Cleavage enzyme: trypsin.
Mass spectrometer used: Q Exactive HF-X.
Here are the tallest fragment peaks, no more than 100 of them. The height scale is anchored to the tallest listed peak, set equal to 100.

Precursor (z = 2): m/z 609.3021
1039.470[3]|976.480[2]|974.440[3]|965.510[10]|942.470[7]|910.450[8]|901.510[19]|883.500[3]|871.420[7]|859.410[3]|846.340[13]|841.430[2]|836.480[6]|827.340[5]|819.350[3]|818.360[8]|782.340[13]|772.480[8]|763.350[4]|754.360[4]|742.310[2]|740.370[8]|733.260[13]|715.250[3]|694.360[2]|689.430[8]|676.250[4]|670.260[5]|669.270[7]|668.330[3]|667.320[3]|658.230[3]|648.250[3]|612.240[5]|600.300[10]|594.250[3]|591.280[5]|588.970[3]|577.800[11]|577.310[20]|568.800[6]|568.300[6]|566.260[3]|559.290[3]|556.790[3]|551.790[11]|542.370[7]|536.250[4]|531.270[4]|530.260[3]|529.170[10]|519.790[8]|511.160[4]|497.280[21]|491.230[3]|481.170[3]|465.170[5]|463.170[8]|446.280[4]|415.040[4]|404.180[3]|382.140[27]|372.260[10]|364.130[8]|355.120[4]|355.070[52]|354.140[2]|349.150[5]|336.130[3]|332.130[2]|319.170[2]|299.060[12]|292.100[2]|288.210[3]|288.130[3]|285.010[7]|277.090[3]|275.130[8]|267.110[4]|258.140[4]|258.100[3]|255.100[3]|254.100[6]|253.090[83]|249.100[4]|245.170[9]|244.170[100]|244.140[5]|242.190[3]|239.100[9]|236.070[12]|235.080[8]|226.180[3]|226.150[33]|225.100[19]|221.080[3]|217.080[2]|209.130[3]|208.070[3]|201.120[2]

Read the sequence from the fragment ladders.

The precursor is at m/z 609.3021, its charge is 2+, and its neutral mass is 1216.590 Da.

The y series goes from the C-terminus, and its starting value is water plus a proton (19.018):
y2 244.170: +225.152 = a gap that could be K + P
y3 372.260: +128.090 = K
y5 542.370: +170.110 = a gap that could be A + V, or G + L/I
y6 689.430: +147.060 = F
y7 836.480: +147.050 = M(+15.99)
y8 965.510: +129.030 = E
How far from the last y ion to MH+? 252.09 = a gap that could be D + H

Beginning at a proton (1.007), read the b ions from the N-terminus:
b2 253.090: +252.083 = a gap that could be D + H
b3 382.140: +129.050 = E
b4 529.170: +147.030 = M(+15.99)
b5 676.250: +147.080 = F
b6 733.260: +57.010 = G
b7 846.340: +113.080 = L/I
b8 974.440: +128.100 = K
Between the last b ion and the whole peptide (MH+ - H2O): 225.15 = a gap that could be K + P

Combined: [gap 252.083]EM(ox)FGLK[gap 225.152]. These steps give only the mass of each gap. Leu and Ile weigh the same, so both are written L.

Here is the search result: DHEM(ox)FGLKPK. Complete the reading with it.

252.083 = DH (calculated 252.086)
225.152 = PK (calculated 225.148)
Total: 1216.591 Da calculated, 1216.590 Da from the precursor.

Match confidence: confident, 99%
Fragment assignments: [(225.100, "a2"), (235.080, "b2-H2O"), (244.170, "y2"), (249.100, "internal HE-H2O"), (253.090, "b2"), (267.110, "internal HE"), (354.140, "a3"), (364.130, "b3-H2O"), (372.260, "y3"), (382.140, "b3"), (465.170, "b4-CH4SO"), (511.160, "b4-H2O"), (519.790, "y9-CH4SO²⁺"), (529.170, "b4"), (536.250, "b9²⁺"), (542.370, "y5"), (551.790, "y9²⁺"), (600.300, "precursor-H2O²⁺"), (612.240, "b5-CH4SO"), (658.230, "b5-H2O"), (676.250, "b5"), (689.430, "y6"), (715.250, "b6-H2O"), (733.260, "b6"), (836.480, "y7"), (846.340, "b7"), (901.510, "y8-CH4SO"), (965.510, "y8"), (974.440, "b8")]